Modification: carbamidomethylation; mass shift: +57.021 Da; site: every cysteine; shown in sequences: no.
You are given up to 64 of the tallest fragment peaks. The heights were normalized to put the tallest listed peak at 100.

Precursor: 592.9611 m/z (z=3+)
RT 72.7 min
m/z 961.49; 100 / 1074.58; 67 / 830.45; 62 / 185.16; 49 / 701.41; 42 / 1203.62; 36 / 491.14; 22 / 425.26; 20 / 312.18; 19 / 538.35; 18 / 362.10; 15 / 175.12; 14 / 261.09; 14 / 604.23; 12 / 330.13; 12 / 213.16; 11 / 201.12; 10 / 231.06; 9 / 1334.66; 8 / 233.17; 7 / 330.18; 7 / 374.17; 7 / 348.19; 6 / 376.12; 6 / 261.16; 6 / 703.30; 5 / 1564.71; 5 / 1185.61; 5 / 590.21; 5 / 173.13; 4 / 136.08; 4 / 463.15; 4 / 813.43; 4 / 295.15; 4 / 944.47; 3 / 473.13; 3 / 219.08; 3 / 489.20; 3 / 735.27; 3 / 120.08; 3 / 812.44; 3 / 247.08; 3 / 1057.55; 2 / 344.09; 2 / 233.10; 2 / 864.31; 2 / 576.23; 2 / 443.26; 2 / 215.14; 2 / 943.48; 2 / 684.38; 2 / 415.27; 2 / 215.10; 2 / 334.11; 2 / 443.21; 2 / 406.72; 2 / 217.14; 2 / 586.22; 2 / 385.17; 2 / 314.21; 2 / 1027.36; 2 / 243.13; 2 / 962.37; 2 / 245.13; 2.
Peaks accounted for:
ion	m/z
y(1) +R	175.12
y(2) +H	312.18
y(3) +I	425.26
y(4) +L	538.35
y(5) +Y	701.41
y(6) +E	830.45
y(7) +M	961.49
y(8) +L	1074.58
y(9) +E	1203.62
y(10) +M	1334.66
y(12) +DD	1564.71
b(2) +IV	213.16
b(4) +DD	443.21
b(6) +ME	703.30
y(2)-NH3	295.15
y(4)-NH3²⁺	261.16
y(5)-NH3	684.38
y(6)-H2O	812.44
y(6)-H2O²⁺	406.72
y(7)-H2O	943.48
y(7)-NH3	944.47
y(8)-NH3	1057.55
y(9)-H2O	1185.61
a(2)	185.16
int(VD)	215.10
int(EL-CO)	215.14
int(LM-CO)	217.14
int(DM-CO)	219.08
int(DD)	231.06
int(ME-CO)	233.10
int(EL)	243.13
int(LM)	245.13
int(DM)	247.08
int(ME)	261.09
int(VDD)	330.13
int(DDM)	362.10
int(MEL)	374.17
int(DME)	376.12
int(DMEL)	489.20
int(DDME)	491.14
Imm-Y	136.08
Sequence: IVDDMELMEYLIHR (0.99)
Modified residues: none; Molecular formula: C78H125N19O24S2; Calculated mass: 1775.8586 Da; Error: +1.6 ppm; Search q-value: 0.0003; Observed mass: 1775.861 Da; Order not fixed by the main ion series: I1-V2

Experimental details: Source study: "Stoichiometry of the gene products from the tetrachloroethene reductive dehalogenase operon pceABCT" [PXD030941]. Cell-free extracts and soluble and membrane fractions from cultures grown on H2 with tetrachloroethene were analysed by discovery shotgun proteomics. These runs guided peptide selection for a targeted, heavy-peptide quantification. The proteins underwent trypsin digestion. Acquisition was done on Orbitrap Exploris 480.